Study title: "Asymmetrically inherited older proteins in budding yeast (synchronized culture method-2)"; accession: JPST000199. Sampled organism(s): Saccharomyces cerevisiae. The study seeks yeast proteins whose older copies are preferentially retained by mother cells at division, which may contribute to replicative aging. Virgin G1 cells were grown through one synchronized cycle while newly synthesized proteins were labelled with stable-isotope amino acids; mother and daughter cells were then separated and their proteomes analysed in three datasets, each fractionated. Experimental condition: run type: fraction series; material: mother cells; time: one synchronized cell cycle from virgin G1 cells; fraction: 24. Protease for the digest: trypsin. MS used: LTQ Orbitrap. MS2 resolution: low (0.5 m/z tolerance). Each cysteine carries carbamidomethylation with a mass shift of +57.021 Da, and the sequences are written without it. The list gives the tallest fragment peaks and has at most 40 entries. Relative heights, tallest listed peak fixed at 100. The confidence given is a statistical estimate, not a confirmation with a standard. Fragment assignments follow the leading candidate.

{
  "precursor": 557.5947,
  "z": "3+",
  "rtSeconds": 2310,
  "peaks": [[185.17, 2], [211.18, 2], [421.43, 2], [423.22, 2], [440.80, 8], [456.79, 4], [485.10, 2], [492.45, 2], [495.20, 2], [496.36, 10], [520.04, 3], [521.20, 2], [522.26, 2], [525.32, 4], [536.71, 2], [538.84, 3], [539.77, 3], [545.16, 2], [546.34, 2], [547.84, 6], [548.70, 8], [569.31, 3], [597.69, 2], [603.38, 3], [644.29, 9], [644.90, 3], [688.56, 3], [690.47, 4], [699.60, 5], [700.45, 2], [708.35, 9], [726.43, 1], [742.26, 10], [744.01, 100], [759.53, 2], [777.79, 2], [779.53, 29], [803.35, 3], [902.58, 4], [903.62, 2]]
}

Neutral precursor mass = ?
Evaluating 3 × (m/z − 1.00728) gives 1669.762 Da.

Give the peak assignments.
- 644.29: y10²⁺
- 708.35: y11²⁺
- 744.01: y12²⁺
- 496.36: y12³⁺
- 779.53: y13²⁺
- 520.04: y13³⁺
- 185.17: b2
- 456.79: b8²⁺
- 492.45: b9²⁺
- 548.70: b10²⁺
- 742.26: y6-NH3
- 539.77: b10-H2O²⁺

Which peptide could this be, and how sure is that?
IAAQCCHAALSCFR[+6.0201] (high, 99%)

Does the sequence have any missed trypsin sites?
Count: 0.

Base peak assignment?
Ion: y12²⁺. m/z: 744.01. Corresponds to the last 12 residues (AQCCHAALSCFR), charge 2+.

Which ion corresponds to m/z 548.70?
m/z 548.70, ion b10²⁺, the first 10 residues (IAAQCCHAAL), charge 2+.